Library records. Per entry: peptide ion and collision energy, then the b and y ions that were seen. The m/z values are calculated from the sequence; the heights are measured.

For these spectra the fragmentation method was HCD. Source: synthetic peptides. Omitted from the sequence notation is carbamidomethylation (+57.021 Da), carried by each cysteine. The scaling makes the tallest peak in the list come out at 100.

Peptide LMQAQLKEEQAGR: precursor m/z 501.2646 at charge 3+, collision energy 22
232.140 1 y2
245.132 14 b2
303.178 2 y3
373.190 4 b3
407.236 1 b7 2+
409.212 3 y7 2+
431.236 2 y4
444.228 1 b4
465.754 4 y8 2+
471.758 1 b8 2+
529.783 5 y9 2+
536.279 1 b9 2+
560.279 1 y5
565.302 27 y10 2+
572.286 2 b5
600.308 1 b10 2+
629.331 100 y11 2+
685.370 1 b6
689.321 3 y6
694.851 31 y12 2+
817.416 1 y7
930.500 1 y8
942.508 1 b8

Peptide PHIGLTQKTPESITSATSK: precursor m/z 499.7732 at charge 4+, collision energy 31
147.113 14 y1
234.145 14 y2
235.119 40 b2
247.134 1 y5 2+
297.658 13 y6 2+
310.182 3 b6 2+
335.193 17 y3
348.203 7 b3
405.224 5 b4
406.230 21 y4
488.782 8 b9 2+
493.262 54 y5
493.595 5 y14 3+
501.944 4 b14 3+
518.309 16 b5
537.309 4 b10 2+
550.297 3 y16 3+
561.288 2 y11 2+
588.316 4 b17 3+
594.309 100 y6
601.830 16 b11 2+
619.356 5 b6
625.335 2 y12 2+
645.346 48 b12 2+
701.888 12 b13 2+
707.393 5 y7
747.415 5 b7
794.425 4 y8
875.510 3 b8
925.486 2 b18 2+
976.557 4 b9
1020.521 2 y10

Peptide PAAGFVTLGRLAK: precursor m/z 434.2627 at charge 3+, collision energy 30
147.113 53 y1
169.097 33 b2
218.150 6 y2
240.134 21 b3
244.171 7 y4 2+
297.156 17 b4
329.224 16 y6 2+
379.748 16 y7 2+
444.224 71 b5
485.777 7 b10 2+
487.335 9 y4
502.816 9 y9 2+
531.327 19 y10 2+
543.293 24 b6
544.357 78 y5
566.846 39 y11 2+
602.364 43 y12 2+
644.340 9 b7
657.441 81 y6
758.488 100 y7
857.557 38 y8

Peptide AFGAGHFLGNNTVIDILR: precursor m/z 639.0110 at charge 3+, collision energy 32
175.119 21 y1
219.113 17 b2
276.134 11 b3
288.203 8 y2
315.203 3 y5 2+
347.171 2 b4
401.287 27 y3
516.314 38 y4
541.252 6 b6
543.759 7 b11 2+
594.283 10 b12 2+
629.398 100 y5
688.320 6 b7
728.466 43 y6
756.420 4 y13 2+
801.404 7 b8
820.449 5 y15 2+
829.514 10 y7
848.960 9 y16 2+
858.426 5 b9
943.557 2 y8
972.469 7 b10
1086.512 4 b11
1114.621 5 y10
1187.559 2 b12
1227.706 3 y11
1374.774 3 y12

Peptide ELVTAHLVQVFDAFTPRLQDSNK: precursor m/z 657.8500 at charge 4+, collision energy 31
147.113 12 y1
243.134 25 b2
261.156 7 y2
348.188 23 y3
463.215 5 y4
479.259 11 y8 2+
496.282 4 b9 2+
513.591 5 y13 3+
529.783 23 y9 2+
603.317 35 y10 2+
638.836 70 y11 2+
696.349 100 y12 2+
705.704 17 y18 3+
729.383 11 y19 3+
763.066 32 y20 3+
769.884 96 y13 2+
790.081 4 b21 3+
796.089 47 y21 3+
819.418 36 y14 2+
833.783 4 y22 3+
863.499 9 b8
883.447 15 y15 2+
932.981 14 y16 2+
957.511 16 y8
989.523 11 y17 2+
991.557 10 b9
1058.559 9 y9
1090.625 4 b10

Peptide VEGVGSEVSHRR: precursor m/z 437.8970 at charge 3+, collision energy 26
175.119 3 y1
229.118 13 b2
286.140 3 b3
327.693 2 y5 2+
464.241 16 y8 2+
513.776 4 y9 2+
542.286 100 y10 2+
606.808 41 y11 2+

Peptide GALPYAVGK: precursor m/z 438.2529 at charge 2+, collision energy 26
129.066 4 b2
147.113 1 y1
204.134 3 y2
242.150 10 b3
269.155 1 y5 2+
303.203 5 y3
317.682 43 y6 2+
339.203 1 b4
374.224 14 y7 2+
537.303 8 y5
634.356 100 y6
747.440 7 y7

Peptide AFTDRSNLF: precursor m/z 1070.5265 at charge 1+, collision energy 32
219.113 9 b2
279.170 3 y2
320.160 7 b3
435.187 6 b4
591.289 31 b5
636.346 100 y5
678.321 9 b6
751.373 8 y6
792.363 20 b7
852.421 5 y7
905.448 33 b8
999.489 3 y8

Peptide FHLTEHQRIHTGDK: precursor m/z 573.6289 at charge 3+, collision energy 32
147.113 14 y1
262.140 5 y2
285.135 74 b2
319.161 9 y3
398.219 15 b3
420.209 14 y4
477.759 2 y8 2+
525.267 22 b8 2+
546.289 14 y9 2+
557.268 6 y5
610.810 11 y10 2+
650.339 5 b10 2+
661.334 43 y11 2+
670.352 5 y6
700.863 2 b11 2+
717.876 100 y12 2+
786.406 9 y13 2+
786.887 10 b13 2+
954.512 3 y8

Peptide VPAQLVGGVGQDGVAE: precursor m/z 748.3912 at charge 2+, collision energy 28
148.060 36 y1
197.128 1 b2
219.098 100 y2
268.166 2 b3
318.166 4 y3
375.187 3 y4
396.224 8 b4
490.214 4 y5
509.308 39 b5
608.377 53 b6
618.273 1 y6
665.398 12 b7
675.294 6 y7
722.420 27 b8
774.363 1 y8
821.488 76 b9
831.384 1 y9
878.509 17 b10
888.406 6 y10
987.474 1 y11
1006.568 15 b11
1121.595 13 b12
1178.616 59 b13
1277.685 20 b14
1348.722 1 b15

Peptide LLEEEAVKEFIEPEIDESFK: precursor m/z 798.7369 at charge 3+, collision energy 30
147.113 12 y1
227.175 46 b2
294.181 6 y2
356.218 7 b3
381.213 12 y3
482.735 57 y8 2+
510.256 12 y4
521.277 11 b9 2+
614.303 6 b5
625.283 22 y5
685.340 15 b6
738.367 24 y6
784.409 10 b7
805.901 11 y13 2+
855.435 7 y14 2+
867.409 16 y7
955.475 11 y16 2+
964.462 100 y8
1041.546 18 b9
1084.518 21 y18 2+
1093.505 29 y9
1141.060 7 y19 2+
1188.615 13 b10
1206.589 13 y10
1353.657 15 y11
1482.700 8 y12